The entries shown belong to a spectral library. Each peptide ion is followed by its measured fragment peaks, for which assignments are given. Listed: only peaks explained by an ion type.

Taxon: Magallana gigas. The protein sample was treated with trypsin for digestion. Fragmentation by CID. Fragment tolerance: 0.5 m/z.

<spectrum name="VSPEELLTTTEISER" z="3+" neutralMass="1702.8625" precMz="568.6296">
<mz>187.18 304.33 391.36 469.03 504.49 525.39 633.34 655.30 734.51 750.57 759.50 768.28 769.19</mz>
<intensity>192 170 439 567 631 864 482 1000 288 667 514 576 149</intensity>
<ann>"b2" "y2" "y3" "y8(2+)" "y4" "y9(2+)" "y5" "b6" "y6" "y13-18(2+) or b7-18" "y13(2+)" "b7" "b7+i"</ann>
</spectrum>
Estimated probability: 0.99

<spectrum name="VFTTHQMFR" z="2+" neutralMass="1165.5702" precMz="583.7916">
<mz>175.23 219.12 247.19 322.24 359.86 452.05 453.27 454.40 460.98 534.58 574.74 714.32 718.43 719.29 819.45 820.64 845.43 920.55 921.62 992.46</mz>
<intensity>30 65 63 93 167 212 107 31 768 351 1000 69 260 93 247 59 40 422 156 64</intensity>
<ann>"y1" "a2" "b2" "y2" "y5(2+)" "y7-18(2+)" "y3" "y3+i" "y7(2+)" "y8(2+)" "precursor-18(2+)" "b6" "y5" "y5+i" "y6" "y6+i" "b7" "y7" "y7+i" "b8"</ann>
</spectrum>
Estimated probability: 0.99